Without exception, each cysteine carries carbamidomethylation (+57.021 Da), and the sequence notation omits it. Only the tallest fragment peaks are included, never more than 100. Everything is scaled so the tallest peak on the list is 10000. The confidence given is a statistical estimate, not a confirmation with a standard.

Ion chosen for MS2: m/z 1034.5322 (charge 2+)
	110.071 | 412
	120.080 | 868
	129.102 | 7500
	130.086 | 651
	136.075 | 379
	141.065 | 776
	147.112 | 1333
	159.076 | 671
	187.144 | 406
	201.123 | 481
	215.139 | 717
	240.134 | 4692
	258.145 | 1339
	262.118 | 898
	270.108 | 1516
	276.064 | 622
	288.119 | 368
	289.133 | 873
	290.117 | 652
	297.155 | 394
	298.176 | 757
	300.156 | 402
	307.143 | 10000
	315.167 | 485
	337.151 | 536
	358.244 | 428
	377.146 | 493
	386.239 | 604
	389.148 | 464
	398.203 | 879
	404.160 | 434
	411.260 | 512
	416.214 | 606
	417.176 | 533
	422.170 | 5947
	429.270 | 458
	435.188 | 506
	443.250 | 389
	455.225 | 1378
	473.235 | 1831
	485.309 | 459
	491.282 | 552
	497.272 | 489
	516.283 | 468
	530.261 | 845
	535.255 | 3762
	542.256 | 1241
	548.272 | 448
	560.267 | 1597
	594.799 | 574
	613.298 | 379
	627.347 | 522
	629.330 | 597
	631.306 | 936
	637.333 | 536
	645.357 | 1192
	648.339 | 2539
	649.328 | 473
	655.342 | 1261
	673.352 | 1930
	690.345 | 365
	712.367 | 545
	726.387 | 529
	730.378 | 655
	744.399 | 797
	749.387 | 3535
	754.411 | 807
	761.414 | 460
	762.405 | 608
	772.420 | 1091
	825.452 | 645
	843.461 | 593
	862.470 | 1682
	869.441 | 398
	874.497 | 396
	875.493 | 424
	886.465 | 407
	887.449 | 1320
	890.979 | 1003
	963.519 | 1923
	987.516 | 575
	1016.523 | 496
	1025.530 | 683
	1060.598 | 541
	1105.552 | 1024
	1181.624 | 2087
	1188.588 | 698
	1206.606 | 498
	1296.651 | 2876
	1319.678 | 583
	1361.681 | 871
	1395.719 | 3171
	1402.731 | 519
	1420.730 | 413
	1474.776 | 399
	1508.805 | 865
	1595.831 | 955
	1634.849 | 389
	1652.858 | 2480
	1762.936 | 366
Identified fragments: imm F 120.080; y1-H2O 129.102; y1-NH3 130.086; b2-H2O 141.065; y1 147.112; b2 159.076; int TL-CO 187.144; int SI 201.123; int TL 215.139; int EK-H2O 240.134; int EK 258.145; b3-H2O 270.108; int DC 276.064; b3 288.119; y2-H2O 289.133; y2-NH3 290.117; int EKG-H2O 297.155; y2 307.143; int EKG 315.167; int KGSI 386.239; int IDC 389.148; b4-H2O 398.203; y3-H2O 404.160; b4 416.214; y3 422.170; int TLTL 429.270; int DFAT 435.188; int TLID 443.250; b5-H2O 455.225; b5 473.235; y4 535.255; b6-H2O 542.256; b6 560.267; b12-H2O++ 594.799; y5-NH3 631.306; a7 645.357; y5 648.339; b7-H2O 655.342; b7 673.352; y6 749.387; b8-H2O 754.411; b8 772.420; y7 862.470; b9-H2O 869.441; b9 887.449; y16++ 890.979; y8 963.519; precursor-H2O++ 1025.530; b11 1105.552; y10 1181.624; b12-H2O 1188.588; b12 1206.606; y11 1296.651; b13 1319.678; y12 1395.719; b14-H2O 1402.731; b14 1420.730; y13 1508.805; y14 1595.831; y15-H2O 1634.849; y15 1652.858; y16-H2O 1762.936
Best candidate: GTEKGSIVDFATLTLIDCK, probability 99%
Mods: only the fixed ones; Calculated monoisotopic mass: 2067.0558 Da; Backbone bonds with an ion: 16 of 18; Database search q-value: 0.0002

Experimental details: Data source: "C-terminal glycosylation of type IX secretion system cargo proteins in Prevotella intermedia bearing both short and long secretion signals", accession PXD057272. The sample material stems from Prevotella intermedia ATCC 25611 = DSM 20706. Sample conditions: strain: ATCC 25611; medium: brain-heart infusion and tryptic soy broth with hemin, vitamin K and cysteine; time: 24 h growth. Enzyme: trypsin. The measurements were made on Orbitrap Fusion Lumos.